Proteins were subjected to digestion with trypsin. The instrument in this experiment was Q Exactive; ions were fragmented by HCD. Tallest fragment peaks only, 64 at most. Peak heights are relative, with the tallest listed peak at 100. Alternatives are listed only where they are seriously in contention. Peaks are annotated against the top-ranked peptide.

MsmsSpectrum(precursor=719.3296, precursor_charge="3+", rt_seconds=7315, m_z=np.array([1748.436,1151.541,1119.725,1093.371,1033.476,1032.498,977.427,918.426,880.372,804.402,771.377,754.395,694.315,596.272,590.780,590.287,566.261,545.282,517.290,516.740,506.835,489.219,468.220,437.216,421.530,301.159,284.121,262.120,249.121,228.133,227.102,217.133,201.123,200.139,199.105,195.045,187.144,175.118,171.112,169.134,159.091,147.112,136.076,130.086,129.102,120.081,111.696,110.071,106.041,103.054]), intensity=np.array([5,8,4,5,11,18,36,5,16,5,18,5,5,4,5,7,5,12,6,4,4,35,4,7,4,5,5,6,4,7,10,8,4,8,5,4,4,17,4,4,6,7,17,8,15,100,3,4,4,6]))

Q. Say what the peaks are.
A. 120.081 Imm-F, 175.118 y1, 199.105 internal-PE-CO, 227.102 internal-PE, 262.120 internal-FN, 284.121 internal-PAD, 301.159 b3, 437.216 y3, 489.219 y8++, 516.740 b9++, 517.290 a5, 545.282 b5, 566.261 y4, 590.287 b10++, 694.315 y5, 771.377 b7, 880.372 y7, 977.427 y8, 1032.498 b9

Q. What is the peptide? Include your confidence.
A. SGRPFPEFNFPADQEFDR [very high, 99%]

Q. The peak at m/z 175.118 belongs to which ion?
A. The annotation at m/z 175.118 is y1, which stands for the last residue (R), charge 1+.